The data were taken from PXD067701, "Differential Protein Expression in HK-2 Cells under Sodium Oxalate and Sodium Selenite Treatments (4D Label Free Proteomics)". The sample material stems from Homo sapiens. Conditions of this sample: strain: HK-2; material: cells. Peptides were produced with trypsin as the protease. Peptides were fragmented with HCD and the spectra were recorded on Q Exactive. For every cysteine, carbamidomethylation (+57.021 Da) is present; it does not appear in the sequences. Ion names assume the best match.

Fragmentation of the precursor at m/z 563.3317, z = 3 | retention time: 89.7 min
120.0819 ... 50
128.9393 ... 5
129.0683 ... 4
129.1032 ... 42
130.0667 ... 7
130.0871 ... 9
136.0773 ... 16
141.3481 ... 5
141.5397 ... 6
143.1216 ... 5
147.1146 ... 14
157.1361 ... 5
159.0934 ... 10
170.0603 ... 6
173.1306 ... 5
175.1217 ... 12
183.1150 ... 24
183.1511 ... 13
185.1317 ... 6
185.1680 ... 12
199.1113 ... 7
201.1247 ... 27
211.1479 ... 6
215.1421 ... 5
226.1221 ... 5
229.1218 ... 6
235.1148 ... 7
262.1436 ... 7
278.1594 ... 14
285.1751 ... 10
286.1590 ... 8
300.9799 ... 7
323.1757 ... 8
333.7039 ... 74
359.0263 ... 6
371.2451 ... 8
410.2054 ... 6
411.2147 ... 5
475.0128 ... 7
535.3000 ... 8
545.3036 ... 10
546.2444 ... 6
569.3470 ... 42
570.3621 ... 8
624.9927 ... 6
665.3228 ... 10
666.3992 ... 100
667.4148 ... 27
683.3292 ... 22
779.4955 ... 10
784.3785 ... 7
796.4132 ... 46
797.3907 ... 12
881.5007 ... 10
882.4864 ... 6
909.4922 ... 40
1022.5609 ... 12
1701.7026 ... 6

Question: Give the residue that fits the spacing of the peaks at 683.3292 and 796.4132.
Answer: Gap of 113.0840 observed, consistent with residue mass 113.0841 for leucine or isoleucine (L/I).

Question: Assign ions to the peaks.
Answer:
mz,ion
175.1217,y1
183.1511,a2
199.1113,internal PT
211.1479,b2
226.1221,internal PQ
285.1751,y5 2+
323.1757,internal PPQ
333.7039,y6 2+
371.2451,y3
410.2054,internal PPQS
569.3470,y5
665.3228,b6-H2O
666.3992,y6
683.3292,b6
779.4955,y7
796.4132,b7
881.5007,a8
909.4922,b8
1022.5609,b9

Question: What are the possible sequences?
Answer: LPPQSCLLLPPTPVR (confidence 99%)

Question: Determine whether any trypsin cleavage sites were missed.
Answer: There are none.

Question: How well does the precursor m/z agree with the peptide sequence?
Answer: With a calculated m/z of 563.3236, the error comes to +14.3 ppm.

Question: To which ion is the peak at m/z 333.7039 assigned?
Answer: For m/z 333.7039, the assignment is y6 2+: the last 6 residues (PPTPVR), charge 2+.